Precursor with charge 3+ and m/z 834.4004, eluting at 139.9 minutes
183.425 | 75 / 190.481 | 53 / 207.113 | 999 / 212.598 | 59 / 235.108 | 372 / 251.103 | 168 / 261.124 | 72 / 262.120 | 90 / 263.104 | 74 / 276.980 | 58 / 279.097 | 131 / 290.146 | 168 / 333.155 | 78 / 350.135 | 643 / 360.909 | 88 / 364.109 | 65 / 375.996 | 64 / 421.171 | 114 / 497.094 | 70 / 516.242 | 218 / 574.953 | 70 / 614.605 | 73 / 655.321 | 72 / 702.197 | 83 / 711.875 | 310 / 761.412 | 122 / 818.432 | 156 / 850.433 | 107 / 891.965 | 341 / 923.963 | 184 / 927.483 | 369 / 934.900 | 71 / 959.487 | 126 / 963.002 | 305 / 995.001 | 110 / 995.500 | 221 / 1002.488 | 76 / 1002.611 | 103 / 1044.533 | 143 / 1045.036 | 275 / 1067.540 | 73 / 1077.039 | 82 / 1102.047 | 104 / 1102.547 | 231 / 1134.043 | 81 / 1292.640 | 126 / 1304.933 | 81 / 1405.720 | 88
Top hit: SFDYAAFNVLM(ox)QNQAIRPEDR
P(correct): 90%
Alternatives: none close
Mods: oxidation on M11
Formula: C109H165N31O35S
From protein: Maltokinase (treS, Q8KAR7)
Neutral mass: 2500.179 Da
Residues the ladder does not order: S1-F2, N8-R17, P18-E19, D20-R21
Explained peaks:
290.146	y2
516.242	y4
850.433	y14²⁺
923.963	y15²⁺
959.487	y16²⁺
995.001	y17²⁺
1134.043	y19²⁺
235.108	b2
350.135	b3
655.321	y5-NH3
818.432	y14-CH4SO²⁺
891.965	y15-CH4SO²⁺
927.483	y16-CH4SO²⁺
963.002	y17-CH4SO²⁺
1067.540	y18-H2O²⁺
1102.047	y19-CH4SO²⁺
207.113	a2
251.103	internal DY-CO
262.120	internal FN
263.104	internal FD
279.097	internal DY
333.155	internal AFN
421.171	internal DYAA
995.500	y17²⁺ iso1
1102.547	y19-CH4SO²⁺ iso1

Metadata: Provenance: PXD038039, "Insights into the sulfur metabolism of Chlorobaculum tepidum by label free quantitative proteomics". The sample derives from Chlorobaculum tepidum TLS. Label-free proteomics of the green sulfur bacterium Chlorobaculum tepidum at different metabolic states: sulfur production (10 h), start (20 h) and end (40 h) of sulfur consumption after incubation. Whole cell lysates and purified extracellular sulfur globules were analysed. Sample conditions: material: whole cell lysate; time: 40 hours post incubation. Proteins were subjected to digestion with trypsin. Fragmented by HCD.